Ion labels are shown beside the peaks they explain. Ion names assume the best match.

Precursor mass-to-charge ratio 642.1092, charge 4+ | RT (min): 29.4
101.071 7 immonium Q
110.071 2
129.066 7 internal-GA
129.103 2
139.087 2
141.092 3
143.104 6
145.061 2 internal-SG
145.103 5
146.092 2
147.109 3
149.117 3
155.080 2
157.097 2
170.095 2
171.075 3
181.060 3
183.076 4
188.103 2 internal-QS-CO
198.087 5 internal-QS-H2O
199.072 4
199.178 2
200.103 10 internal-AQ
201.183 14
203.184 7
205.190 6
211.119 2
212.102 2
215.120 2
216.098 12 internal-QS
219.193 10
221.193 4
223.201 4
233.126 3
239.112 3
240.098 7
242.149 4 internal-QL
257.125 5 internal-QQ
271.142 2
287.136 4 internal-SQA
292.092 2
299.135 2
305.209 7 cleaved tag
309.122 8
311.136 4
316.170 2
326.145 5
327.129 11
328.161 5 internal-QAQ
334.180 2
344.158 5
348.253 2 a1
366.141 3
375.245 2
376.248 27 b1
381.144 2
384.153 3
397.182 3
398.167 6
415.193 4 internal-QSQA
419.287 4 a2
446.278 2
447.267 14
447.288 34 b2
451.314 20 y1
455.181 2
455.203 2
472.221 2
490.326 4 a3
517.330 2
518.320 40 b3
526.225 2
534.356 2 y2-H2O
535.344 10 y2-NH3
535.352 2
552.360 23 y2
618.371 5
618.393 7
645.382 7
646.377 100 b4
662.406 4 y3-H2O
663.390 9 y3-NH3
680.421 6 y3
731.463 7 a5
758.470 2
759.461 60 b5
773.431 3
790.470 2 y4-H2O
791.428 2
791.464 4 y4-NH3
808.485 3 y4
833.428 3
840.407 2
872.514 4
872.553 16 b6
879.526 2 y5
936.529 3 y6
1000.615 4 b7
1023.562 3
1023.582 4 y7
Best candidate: [iTRAQ8plex]-AAAQLLQSQAQQSGAQQTK[iTRAQ8plex], very high, 99%
Modified residues: an iTRAQ 8-plex tag on the N-terminus and an iTRAQ 8-plex tag on K19; Chemical formula: C94[13C]14H185N33[15N]2O36; Theoretical neutral mass: 2564.4132 Da; Error: -2.1 ppm; Matched intensity: 66%; Cleavages seen: 14 of 18; Protein: Septin 11 (SEPTIN11, A0ABI8A0Q8); Organism: Felis catus; Observed mass: 2564.408 Da; Stretches of unproven order: S8-Q12

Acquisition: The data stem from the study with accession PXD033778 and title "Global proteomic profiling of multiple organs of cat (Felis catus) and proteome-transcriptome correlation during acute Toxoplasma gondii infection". The analysed material came from Felis catus. Recorded for this sample: time: 7 days post-infection. Digestion of the proteins employed trypsin. Acquired on TripleTOF 5600.